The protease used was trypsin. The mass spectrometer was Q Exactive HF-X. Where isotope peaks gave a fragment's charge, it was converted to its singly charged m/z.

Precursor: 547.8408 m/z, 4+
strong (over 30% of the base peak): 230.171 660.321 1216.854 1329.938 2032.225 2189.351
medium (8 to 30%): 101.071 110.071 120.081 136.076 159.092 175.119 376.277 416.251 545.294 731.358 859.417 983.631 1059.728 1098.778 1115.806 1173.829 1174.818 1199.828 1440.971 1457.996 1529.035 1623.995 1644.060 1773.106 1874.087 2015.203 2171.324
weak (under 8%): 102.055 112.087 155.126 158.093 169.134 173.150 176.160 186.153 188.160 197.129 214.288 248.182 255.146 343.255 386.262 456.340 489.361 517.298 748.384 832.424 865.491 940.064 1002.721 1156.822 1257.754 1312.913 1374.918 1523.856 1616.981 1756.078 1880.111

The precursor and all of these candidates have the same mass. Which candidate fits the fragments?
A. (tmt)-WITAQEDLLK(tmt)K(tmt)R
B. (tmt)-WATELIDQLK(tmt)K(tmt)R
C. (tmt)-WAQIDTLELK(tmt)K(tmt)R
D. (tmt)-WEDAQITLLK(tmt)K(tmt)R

Choice D ((tmt)-WEDAQITLLK(tmt)K(tmt)R). Matching b and y ions: 5 for A, 4 for B, 4 for C and 14 for D.

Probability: 0.99
Labelled peaks:
- y1, 175.119
- y4, 1002.721
- y5, 1115.806
- y6, 1216.854
- y7, 1329.938
- y8, 1457.996
- y9, 1529.035
- y10, 1644.060
- y11, 1773.106
- b1, 416.251
- b2, 545.294
- b3, 660.321
- b4, 731.358
- b5, 859.417
- y1-NH3, 158.093
- y5-NH3, 1098.778
- y6-NH3, 1199.828
- y7-NH3, 1312.913
- y8-NH3, 1440.971
- y11-NH3, 1756.078
- a2, 517.298
- imm(Q), 101.071
- imm(E), 102.055
- imm(R-NH3), 112.087
- imm(W), 159.092
- whole tag, 230.171